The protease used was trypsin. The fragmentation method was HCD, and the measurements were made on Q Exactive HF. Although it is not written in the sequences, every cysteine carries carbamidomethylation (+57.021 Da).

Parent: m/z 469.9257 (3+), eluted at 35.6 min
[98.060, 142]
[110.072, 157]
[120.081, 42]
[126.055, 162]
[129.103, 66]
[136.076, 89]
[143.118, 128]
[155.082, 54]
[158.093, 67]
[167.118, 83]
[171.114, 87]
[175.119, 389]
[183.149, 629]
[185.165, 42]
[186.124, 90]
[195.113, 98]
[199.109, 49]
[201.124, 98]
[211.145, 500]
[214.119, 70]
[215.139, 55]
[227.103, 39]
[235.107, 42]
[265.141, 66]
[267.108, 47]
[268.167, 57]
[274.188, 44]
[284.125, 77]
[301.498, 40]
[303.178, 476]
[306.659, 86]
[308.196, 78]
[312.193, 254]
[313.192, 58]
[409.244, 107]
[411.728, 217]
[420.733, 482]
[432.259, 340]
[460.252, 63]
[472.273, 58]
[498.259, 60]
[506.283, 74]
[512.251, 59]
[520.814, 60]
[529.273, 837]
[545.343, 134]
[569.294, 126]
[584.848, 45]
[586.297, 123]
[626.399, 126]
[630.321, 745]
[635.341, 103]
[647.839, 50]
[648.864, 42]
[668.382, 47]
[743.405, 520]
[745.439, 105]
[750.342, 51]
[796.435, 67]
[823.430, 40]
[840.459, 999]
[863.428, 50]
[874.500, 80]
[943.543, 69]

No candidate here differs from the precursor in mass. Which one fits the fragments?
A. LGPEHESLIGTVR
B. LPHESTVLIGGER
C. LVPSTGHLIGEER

Answer: A (LGPEHESLIGTVR).

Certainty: confident
Matched peaks: 175.119 y1 | 432.259 y4 | 110.072 immonium H | 545.343 y5 | 143.118 a2 | 171.114 b2 | 874.500 y8 | 506.283 y9^2+ | 158.093 y1-NH3 | 268.167 b3 | 750.342 b7 | 863.428 b8 | 647.839 y12^2+ | 274.188 y2